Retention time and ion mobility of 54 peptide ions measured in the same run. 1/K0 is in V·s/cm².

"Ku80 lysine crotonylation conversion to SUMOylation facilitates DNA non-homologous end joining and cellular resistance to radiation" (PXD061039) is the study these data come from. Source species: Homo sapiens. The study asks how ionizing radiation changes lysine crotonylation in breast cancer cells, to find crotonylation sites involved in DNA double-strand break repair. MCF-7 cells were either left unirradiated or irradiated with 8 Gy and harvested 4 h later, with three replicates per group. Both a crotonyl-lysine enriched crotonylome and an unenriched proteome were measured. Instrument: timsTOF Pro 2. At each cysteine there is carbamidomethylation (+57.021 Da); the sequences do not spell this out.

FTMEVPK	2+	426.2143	24.7	0.782
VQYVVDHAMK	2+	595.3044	10.2	0.953
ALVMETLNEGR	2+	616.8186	29.7	0.928
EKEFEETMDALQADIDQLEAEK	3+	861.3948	78.8	0.964
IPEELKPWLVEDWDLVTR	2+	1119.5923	79.2	1.288
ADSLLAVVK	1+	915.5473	35.0	1.154
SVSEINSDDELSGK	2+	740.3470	16.1	1.014
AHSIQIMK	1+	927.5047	6.8	1.104
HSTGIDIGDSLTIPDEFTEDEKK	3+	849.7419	54.7	1.028
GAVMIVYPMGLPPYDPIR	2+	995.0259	79.1	1.176
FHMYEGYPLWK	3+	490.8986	46.4	0.794
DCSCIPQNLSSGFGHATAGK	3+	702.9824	33.0	0.969
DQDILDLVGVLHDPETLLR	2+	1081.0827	85.3	1.301
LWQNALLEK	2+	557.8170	37.1	0.935
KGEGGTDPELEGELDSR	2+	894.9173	17.6	1.089
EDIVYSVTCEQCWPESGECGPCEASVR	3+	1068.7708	54.6	1.042
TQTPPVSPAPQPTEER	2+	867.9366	15.0	1.079
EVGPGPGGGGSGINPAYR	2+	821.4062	19.8	1.048
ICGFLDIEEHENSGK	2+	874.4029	35.4	1.113
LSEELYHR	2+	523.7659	8.8	0.874
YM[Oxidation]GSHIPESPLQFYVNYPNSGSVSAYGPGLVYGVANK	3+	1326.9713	75.9	1.159
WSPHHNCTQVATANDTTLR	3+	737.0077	10.2	0.920
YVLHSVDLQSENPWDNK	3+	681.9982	43.1	0.910
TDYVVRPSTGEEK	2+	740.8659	8.7	1.026
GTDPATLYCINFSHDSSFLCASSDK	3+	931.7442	61.8	1.011
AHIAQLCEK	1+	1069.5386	5.7	1.122
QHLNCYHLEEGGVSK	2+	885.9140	8.9	1.097
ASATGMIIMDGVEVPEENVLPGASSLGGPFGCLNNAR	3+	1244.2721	82.1	1.143
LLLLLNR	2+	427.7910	46.9	0.813
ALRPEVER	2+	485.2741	5.7	0.880
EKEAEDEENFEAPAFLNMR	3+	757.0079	52.0	0.905
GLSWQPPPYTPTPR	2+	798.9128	45.5	1.078
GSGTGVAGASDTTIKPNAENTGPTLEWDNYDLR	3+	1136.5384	51.3	1.088
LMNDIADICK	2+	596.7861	32.7	0.910
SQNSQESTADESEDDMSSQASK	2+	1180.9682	7.6	1.187
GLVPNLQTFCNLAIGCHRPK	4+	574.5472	56.9	0.826
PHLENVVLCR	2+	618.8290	19.9	0.951
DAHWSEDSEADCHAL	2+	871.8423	20.8	1.067
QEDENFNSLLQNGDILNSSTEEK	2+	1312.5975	61.1	1.324
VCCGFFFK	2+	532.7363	38.4	0.877
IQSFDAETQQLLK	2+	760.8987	44.5	1.033
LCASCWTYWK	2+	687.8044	43.6	0.990
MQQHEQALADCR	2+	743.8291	5.6	1.017
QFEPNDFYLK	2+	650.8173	42.9	0.980
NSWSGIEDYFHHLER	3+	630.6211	53.8	0.872
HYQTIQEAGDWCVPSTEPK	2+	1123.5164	33.5	1.213
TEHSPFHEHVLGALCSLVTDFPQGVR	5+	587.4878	67.0	0.900
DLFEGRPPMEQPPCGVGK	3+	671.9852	38.3	0.849
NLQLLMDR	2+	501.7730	35.7	0.847
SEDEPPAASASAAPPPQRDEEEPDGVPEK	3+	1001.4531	19.2	1.024
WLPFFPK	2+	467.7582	63.9	0.815
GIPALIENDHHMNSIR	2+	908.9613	28.2	1.171
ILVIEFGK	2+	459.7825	46.2	0.823
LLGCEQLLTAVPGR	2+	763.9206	52.3	1.042